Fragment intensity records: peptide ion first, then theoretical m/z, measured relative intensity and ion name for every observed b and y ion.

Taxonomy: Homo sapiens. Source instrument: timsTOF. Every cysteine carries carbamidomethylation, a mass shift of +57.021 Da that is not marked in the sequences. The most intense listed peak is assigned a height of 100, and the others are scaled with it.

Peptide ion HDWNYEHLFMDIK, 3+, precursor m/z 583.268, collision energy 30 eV
253.093 [43] (b2)
260.197 [100] (y2)
358.643 [49] (b5(2+))
452.241 [69] (y7(2+))
491.694 [97] (b7(2+))
506.264 [24] (y4)
548.236 [57] (b8(2+))
553.215 [33] (b4)
598.294 [36] (y9(2+))
621.770 [48] (b9(2+))
653.333 [31] (y5)
716.279 [37] (b5)
744.804 [48] (b11(2+))
766.417 [19] (y6)
845.321 [36] (b6)
903.476 [18] (y7)
982.380 [14] (b7)
1195.582 [26] (y9)
1242.533 [22] (b9)

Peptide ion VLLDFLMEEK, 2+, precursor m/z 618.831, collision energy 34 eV
276.155 [35] (y2)
326.244 [44] (b3)
405.198 [32] (y3)
441.271 [22] (b4)
536.238 [29] (y4)
649.323 [42] (y5)
796.391 [100] (y6)
911.418 [87] (y7)
1024.502 [45] (y8)
1137.586 [42] (y9)

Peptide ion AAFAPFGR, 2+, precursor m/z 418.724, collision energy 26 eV
232.140 [27] (y2)
290.150 [25] (b3)
361.187 [20] (b4)
379.209 [10] (y3)
476.262 [100] (y4)
547.299 [20] (y5)
694.367 [27] (y6)
765.404 [19] (y7)

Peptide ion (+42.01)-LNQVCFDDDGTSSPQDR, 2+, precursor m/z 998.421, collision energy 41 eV
270.145 [73] (b2)
398.203 [68] (b3)
497.272 [43] (b4)
515.257 [81] (y4)
602.289 [57] (y5)
657.302 [93] (b5)
689.321 [100] (y6)
790.369 [89] (y7)
804.371 [47] (b6)
919.398 [58] (b7)
962.417 [59] (y9)
1339.540 [31] (y12)
1499.570 [61] (y13)

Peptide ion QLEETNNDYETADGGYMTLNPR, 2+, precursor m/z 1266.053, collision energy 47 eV
371.193 [87] (b3)
386.215 [89] (y3)
499.299 [96] (y4)
600.346 [80] (y5)
829.369 [74] (b7)
944.396 [75] (b8)
951.472 [38] (y8)
1008.493 [58] (y9)
1123.520 [52] (y10)
1194.557 [63] (y11)
1337.549 [100] (b11)

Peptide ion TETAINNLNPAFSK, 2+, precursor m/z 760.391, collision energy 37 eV
231.098 [49] (b2)
234.145 [23] (y2)
332.145 [27] (b3)
381.213 [22] (y3)
403.182 [31] (b4)
452.250 [21] (y4)
516.266 [33] (b5)
549.303 [100] (y5)
630.309 [11] (b6)
663.346 [70] (y6)
744.352 [19] (b7)
776.430 [58] (y7)
857.436 [15] (b8)
890.473 [22] (y8)
971.479 [23] (b9)
1004.516 [52] (y9)
1117.600 [18] (y10)
1139.569 [16] (b11)
1188.637 [31] (y11)
1286.638 [12] (b12)
1289.685 [18] (y12)

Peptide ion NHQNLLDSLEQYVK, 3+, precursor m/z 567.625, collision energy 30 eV
246.181 [21] (y2)
247.609 [51] (b4(2+))
252.109 [22] (b2)
360.693 [32] (b6(2+))
380.168 [21] (b3)
409.245 [50] (y3)
494.211 [47] (b4)
537.303 [26] (y4)
607.295 [100] (b5)
666.346 [25] (y5)
720.379 [27] (b6)
728.347 [45] (b12(2+))
779.430 [20] (y6)
835.406 [20] (b7)
866.462 [27] (y7)
922.438 [14] (b8)
981.489 [19] (y8)
1094.573 [12] (y9)
1164.564 [15] (b10)
1292.623 [14] (b11)

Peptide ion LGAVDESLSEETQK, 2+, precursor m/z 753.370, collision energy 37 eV
242.150 [41] (b3)
275.171 [14] (y2)
341.218 [26] (b4)
376.219 [23] (y3)
456.245 [36] (b5)
505.262 [36] (y4)
585.288 [34] (b6)
634.304 [51] (y5)
672.320 [33] (b7)
721.336 [81] (y6)
785.404 [25] (b8)
834.420 [38] (y7)
872.436 [27] (b9)
921.452 [100] (y8)
1001.479 [19] (b10)
1050.495 [23] (y9)
1130.521 [10] (b11)
1165.522 [94] (y10)
1231.569 [10] (b12)
1264.590 [27] (y11)
1335.627 [8] (y12)
1359.627 [21] (b13)
1392.649 [18] (y13)

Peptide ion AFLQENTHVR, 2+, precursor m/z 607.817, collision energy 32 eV
274.187 [42] (y2)
332.197 [56] (b3)
411.246 [86] (y3)
512.294 [56] (y4)
626.337 [51] (y5)
755.379 [73] (y6)
883.438 [100] (y7)
941.448 [49] (b8)
996.522 [25] (y8)
1040.516 [86] (b9)
1143.591 [29] (y9)

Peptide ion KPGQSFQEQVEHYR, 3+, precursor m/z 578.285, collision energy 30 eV
302.646 [30] (y4(2+))
338.182 [28] (y2)
387.201 [42] (b7(2+))
411.235 [13] (b4)
451.722 [47] (b8(2+))
475.241 [47] (y3)
480.730 [34] (y7(2+))
498.267 [23] (b5)
544.760 [52] (y8(2+))
565.285 [39] (b10(2+))
604.284 [73] (y4)
645.336 [60] (b6)
661.810 [34] (y10(2+))
703.352 [100] (y5)
725.839 [61] (y11(2+))
754.350 [32] (y12(2+))
773.394 [45] (b7)
779.868 [41] (b13(2+))
802.876 [81] (y13(2+))
831.411 [34] (y6)
902.437 [18] (b8)
960.453 [23] (y7)
1030.495 [23] (b9)
1088.512 [18] (y8)
1129.564 [21] (b10)
1235.580 [11] (y9)

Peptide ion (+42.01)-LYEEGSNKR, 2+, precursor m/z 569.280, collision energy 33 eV
319.165 [23] (b2)
448.208 [24] (b3)
504.289 [42] (y4)
561.310 [21] (y5)
690.353 [22] (y6)
819.396 [100] (y7)
982.459 [36] (y8)

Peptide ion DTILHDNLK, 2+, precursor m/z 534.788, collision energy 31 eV
260.197 [17] (y2)
330.166 [40] (b3)
374.240 [26] (y3)
443.250 [20] (b4)
489.267 [89] (y4)
580.309 [21] (b5)
626.326 [96] (y5)
695.336 [10] (b6)
739.410 [100] (y6)
809.379 [21] (b7)
852.494 [24] (y7)
922.463 [21] (b8)

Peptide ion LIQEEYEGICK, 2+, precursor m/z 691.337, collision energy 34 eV
307.143 [36] (y2)
355.234 [70] (b3)
477.249 [82] (y4)
484.277 [45] (b4)
606.292 [21] (y5)
613.319 [29] (b5)
769.355 [54] (y6)
898.398 [40] (y7)
905.425 [37] (b7)
1027.440 [100] (y8)
1155.499 [100] (y9)
1235.561 [29] (b10)
1268.583 [37] (y10)